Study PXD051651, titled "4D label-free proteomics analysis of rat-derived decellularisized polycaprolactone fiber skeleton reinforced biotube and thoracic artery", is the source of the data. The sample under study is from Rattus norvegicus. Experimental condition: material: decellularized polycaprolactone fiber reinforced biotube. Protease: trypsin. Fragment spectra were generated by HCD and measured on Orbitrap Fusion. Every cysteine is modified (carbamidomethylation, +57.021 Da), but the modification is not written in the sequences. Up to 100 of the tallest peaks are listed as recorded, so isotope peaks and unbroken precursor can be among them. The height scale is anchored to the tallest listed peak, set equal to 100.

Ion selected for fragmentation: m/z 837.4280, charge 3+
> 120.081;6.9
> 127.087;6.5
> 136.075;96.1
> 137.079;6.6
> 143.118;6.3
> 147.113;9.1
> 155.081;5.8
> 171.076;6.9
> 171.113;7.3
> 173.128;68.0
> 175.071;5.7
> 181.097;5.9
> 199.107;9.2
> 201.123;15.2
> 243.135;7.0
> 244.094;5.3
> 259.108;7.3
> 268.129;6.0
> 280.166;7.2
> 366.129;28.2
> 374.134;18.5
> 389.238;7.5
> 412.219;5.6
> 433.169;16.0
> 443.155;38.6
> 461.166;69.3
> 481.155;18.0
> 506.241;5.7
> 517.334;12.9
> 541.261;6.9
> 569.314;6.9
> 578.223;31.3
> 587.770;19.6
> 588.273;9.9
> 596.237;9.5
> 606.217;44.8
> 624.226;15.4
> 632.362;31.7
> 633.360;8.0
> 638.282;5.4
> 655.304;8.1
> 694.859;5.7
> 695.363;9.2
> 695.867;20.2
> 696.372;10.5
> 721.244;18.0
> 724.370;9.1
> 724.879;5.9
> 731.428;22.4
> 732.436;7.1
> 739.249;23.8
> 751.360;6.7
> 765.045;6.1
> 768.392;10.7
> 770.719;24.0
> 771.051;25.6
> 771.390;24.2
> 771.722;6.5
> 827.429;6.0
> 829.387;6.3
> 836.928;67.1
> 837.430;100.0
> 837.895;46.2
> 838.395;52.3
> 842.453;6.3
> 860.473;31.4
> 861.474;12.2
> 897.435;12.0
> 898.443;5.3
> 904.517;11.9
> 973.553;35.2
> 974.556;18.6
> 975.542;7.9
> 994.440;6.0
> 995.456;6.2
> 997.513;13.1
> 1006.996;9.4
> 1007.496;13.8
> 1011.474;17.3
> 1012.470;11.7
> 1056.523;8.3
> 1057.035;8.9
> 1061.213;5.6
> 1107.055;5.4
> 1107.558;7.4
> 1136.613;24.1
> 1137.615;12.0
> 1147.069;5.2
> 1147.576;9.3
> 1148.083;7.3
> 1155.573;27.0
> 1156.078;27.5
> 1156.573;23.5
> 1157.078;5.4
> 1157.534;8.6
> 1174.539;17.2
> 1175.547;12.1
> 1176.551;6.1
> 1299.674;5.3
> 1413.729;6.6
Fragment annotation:
136.08 → imm(Y)
137.08 → imm(Y) isotope
147.11 → y_1
173.13 → a_2
201.12 → b_2
280.17 → b_3-H2O
389.24 → y_3
412.22 → int. PTVN
517.33 → y_4
541.26 → int. PTVNE
632.36 → y_5
633.36 → y_5 isotope
655.30 → int. PTVNEN
731.43 → y_6
732.44 → y_6 isotope
770.72 → y_19+++
771.05 → y_19+++ isotope
771.39 → y_19+++ 2nd isotope
771.72 → y_19+++ 3rd isotope
837.43 → parent+++
842.45 → y_7-H2O
860.47 → y_7
861.47 → y_7 isotope
973.55 → y_8
974.56 → y_8 isotope
1007.00 → y_16++
1007.50 → y_16++ isotope
1056.52 → y_17++
1107.06 → y_18++
1107.56 → y_18++ isotope
1136.61 → y_9
1137.62 → y_9 isotope
1147.07 → y_19-NH3++
1147.58 → y_19-NH3++ isotope
1148.08 → y_19-NH3++ 2nd isotope
1155.57 → y_19++
1156.08 → y_19++ isotope
1156.57 → y_19++ 2nd isotope
1157.08 → y_19++ 3rd isotope
1299.67 → y_10
1413.73 → y_11
Shortlist:
1. SIPTVNENLENYYLEVN[Deamidated]KLEK 99%
Cleavages seen: 14 of 20
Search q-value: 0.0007
Source protein: Lumican (Lum, P51886)
Residues: 268-288
Neutral mass: 2509.262 Da
Residues whose order the peaks leave open: S1-I2, N6-E10, L19-E20